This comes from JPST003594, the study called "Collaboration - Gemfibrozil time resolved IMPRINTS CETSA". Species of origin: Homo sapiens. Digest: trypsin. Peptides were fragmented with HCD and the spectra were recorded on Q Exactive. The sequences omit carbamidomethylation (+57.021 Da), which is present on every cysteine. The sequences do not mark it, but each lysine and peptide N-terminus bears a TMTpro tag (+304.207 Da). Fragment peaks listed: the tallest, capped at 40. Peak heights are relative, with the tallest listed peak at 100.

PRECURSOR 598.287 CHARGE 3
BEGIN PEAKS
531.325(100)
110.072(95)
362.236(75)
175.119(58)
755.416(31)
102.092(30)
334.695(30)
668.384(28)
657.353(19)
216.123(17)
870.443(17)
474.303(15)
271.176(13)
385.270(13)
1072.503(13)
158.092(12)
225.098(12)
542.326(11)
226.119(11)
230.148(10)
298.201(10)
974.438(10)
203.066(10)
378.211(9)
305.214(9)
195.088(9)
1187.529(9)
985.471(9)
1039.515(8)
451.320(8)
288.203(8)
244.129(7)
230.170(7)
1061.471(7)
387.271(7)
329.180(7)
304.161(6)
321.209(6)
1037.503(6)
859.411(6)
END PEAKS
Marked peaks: {"y1": 175.119, "y2": 288.203, "y3": 387.271, "y4": 474.303, "y5": 531.325, "y6": 668.384, "y6^2+": 334.695, "y7": 755.416, "y7^2+": 378.211, "y8": 870.443, "y9": 985.471, "y10": 1072.503, "y11": 1187.529, "b1": 362.236, "y1-NH3": 158.092, "y2-NH3": 271.176, "b3-CH4SO": 542.326, "b4-CH4SO": 657.353, "b6-CH4SO": 859.411, "b7-CH4SO": 974.438, "b8-CH4SO": 1061.471, "internal HG": 195.088, "internal DS": 203.066, "internal SH": 225.098, "internal GSV-H2O": 226.119, "internal GSV": 244.129, "immonium H": 110.072, "whole tag": 305.214}
Top hit: GPM(ox)DSDDSHGSVLR
Probability: 0.99
Theoretical neutral mass: 1791.8382 Da | Cleavages seen: 12 of 13 | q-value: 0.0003 | Species: Homo sapiens | Measured neutral mass: 1791.839 Da